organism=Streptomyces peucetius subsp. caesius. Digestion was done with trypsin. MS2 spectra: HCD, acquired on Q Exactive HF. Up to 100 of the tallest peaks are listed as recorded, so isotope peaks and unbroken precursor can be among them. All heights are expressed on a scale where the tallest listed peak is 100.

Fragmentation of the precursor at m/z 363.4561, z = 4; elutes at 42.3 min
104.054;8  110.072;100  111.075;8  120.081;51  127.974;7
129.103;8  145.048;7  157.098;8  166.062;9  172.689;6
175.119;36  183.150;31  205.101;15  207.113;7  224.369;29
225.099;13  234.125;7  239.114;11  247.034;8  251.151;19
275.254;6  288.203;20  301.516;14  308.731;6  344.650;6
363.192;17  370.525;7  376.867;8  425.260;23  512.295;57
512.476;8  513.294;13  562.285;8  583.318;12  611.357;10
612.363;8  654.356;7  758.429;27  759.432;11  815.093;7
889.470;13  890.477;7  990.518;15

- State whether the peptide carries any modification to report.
  No modifications to list.

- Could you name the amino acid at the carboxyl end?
  The residue is arginine (R).

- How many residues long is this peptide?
  Number of residues: 12.

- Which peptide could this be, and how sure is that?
  LPLHTMFVSHLR (prob. 99%)

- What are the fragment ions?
  104.054 -> imm M | 110.072 -> imm H | 111.075 -> imm H isotope | 120.081 -> imm F | 175.119 -> y1 | 183.150 -> a2 | 225.099 -> int. SH | 239.114 -> int. HT | 251.151 -> int. LH | 288.203 -> y2 | 425.260 -> y3 | 512.295 -> y4 | 513.294 -> y4 isotope | 611.357 -> y5 | 758.429 -> y6 | 759.432 -> y6 isotope | 889.470 -> y7 | 890.477 -> y7 isotope | 990.518 -> y8

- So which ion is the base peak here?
  m/z 110.072 = imm H; the immonium ion of histidine.

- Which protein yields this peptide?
  Alanine racemase (OGH68_18520, A0ABY6IC14), residues 173 to 184.